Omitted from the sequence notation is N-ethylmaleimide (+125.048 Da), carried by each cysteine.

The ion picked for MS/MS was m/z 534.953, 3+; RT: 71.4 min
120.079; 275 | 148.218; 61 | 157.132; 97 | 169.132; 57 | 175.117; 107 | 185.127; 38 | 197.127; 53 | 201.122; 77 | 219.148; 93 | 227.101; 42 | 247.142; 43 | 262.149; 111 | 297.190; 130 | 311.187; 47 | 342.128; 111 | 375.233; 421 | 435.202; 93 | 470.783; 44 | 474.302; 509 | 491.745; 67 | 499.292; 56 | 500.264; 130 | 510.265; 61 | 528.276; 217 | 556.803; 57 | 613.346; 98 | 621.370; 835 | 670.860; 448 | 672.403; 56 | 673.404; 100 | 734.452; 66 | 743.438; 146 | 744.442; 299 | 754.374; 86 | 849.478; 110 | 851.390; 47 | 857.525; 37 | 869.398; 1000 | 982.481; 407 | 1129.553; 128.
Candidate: ERIEPEDIFVLSR (99%)
Modifications: none
Formula: C71H115N19O23
Calculated monoisotopic mass: 1601.8413 Da
Intensity explained: 72%
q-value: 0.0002
From protein: Methylthioribulose-1-phosphate dehydratase (MDE1, A0A061AKI3)
Position in protein: 69-81
Organism: Rhodotorula toruloides
Order taken from the database: E1-E4, P5-E6
Fragment annotation:
  175.117 y1+
  262.149 y2+
  375.233 y3+
  474.302 y4+
  621.370 y5+
  311.187 y5++
  734.452 y6+
  849.478 y7+
  528.276 b4+
  754.374 b6+
  869.398 b7+
  435.202 b7++
  982.481 b8+
  491.745 b8++
  1129.553 b9+
  510.265 b4-H2O+
  851.390 b7-H2O+
  201.122 int LS
  219.148 int FV-CO
  227.101 int EP
  247.142 int FV
  342.128 int PED
  120.079 immonium F

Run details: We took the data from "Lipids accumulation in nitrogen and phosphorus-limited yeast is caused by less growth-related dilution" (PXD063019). Organisms in this study: Yarrowia lipolytica and Rhodotorula toruloides. Conditions of this sample: strain: IFO0880; material: cells; method: label-free data-dependent acquisition, Orbitrap Fusion Lumos. The digest was prepared with trypsin. Fragmentation | HCD.